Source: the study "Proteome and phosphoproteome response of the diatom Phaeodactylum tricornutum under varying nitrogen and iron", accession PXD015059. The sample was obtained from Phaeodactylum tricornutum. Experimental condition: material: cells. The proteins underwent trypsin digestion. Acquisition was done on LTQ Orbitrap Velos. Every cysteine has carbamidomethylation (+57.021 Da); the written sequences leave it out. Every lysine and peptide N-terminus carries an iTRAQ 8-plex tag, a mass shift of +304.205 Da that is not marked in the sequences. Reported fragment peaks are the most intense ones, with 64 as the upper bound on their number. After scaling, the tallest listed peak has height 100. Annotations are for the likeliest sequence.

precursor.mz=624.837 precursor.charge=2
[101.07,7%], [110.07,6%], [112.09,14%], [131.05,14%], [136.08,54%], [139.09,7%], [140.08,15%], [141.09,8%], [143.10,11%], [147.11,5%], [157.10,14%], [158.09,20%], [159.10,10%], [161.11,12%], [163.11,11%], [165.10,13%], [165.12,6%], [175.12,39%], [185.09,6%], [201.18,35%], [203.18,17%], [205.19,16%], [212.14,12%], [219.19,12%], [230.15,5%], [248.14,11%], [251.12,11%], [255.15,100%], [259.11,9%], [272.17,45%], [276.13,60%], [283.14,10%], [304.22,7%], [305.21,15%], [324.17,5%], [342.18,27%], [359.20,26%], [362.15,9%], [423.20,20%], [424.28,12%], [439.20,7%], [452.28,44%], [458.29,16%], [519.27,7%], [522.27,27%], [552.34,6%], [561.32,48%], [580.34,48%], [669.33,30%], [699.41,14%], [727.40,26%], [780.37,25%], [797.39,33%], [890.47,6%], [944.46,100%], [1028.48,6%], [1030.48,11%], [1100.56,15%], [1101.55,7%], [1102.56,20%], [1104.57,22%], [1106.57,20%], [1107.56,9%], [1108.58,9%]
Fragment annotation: 101.07 = imm Q, 112.09 = imm R-NH3, 136.08 = imm Y, 158.09 = y1-NH3, 175.12 = y1, 248.14 = int. QF-CO, 255.15 = y2-NH3, 272.17 = y2, 276.13 = int. QF, 342.18 = y3-NH3, 359.20 = y3, 424.28 = a1, 439.20 = int. QFY, 452.28 = b1, 522.27 = y4, 552.34 = a2, 580.34 = b2, 669.33 = y5, 699.41 = a3, 727.40 = b3, 780.37 = y6-NH3, 797.39 = y6, 890.47 = b4
Candidates:
  FQFYSPR - 99%
Molecular formula: C53[13C]7H85N14[15N]O14 | Theoretical neutral mass: 1247.6606 Da | Cleavages seen: 6 of 6